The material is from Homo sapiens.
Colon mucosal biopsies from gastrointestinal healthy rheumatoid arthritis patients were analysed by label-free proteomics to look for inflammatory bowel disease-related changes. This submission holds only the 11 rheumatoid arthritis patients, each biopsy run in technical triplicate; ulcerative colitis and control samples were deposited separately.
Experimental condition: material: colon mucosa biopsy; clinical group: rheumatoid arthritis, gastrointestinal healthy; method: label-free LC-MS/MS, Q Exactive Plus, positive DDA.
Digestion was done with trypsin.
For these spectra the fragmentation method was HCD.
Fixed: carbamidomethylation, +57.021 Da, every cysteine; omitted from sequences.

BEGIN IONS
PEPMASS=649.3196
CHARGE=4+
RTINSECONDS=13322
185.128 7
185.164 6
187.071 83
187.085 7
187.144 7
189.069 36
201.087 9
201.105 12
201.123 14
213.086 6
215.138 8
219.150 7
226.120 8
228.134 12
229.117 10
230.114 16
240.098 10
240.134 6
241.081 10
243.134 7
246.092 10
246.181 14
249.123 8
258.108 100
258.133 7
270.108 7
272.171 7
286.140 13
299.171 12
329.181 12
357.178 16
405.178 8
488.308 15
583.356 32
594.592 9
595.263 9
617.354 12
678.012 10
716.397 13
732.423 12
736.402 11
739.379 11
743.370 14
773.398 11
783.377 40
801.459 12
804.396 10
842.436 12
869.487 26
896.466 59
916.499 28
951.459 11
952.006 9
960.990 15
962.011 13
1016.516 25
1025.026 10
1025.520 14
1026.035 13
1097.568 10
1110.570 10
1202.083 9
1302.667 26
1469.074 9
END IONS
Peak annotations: [(246.181, "y2"), (488.308, "y4"), (617.354, "y5"), (801.459, "y7"), (916.499, "y8"), (1302.667, "y11"), (773.398, "y13++"), (896.466, "y15++"), (960.990, "y16++"), (1025.520, "y17++"), (1110.570, "y19++"), (189.069, "b2"), (246.092, "b3"), (952.006, "y16-H2O++"), (1016.516, "y17-H2O++"), (240.098, "internal GEA-H2O"), (258.108, "internal GEA"), (357.178, "internal GEAV")]
Top candidate: GMGEAVQ(deam)EFVDKEEKDAIEELVK
Conf.: 0.55
Alternatives: GMGEAVQEFVDKEEKDAIEELVK picked at isotope +1 - 0.45
The 1 Da shift has two readings: isotope or deamidation.
Protein match: Double-strand break repair protein MRE11 (MRE11, P49959)
Protein positions: 453-475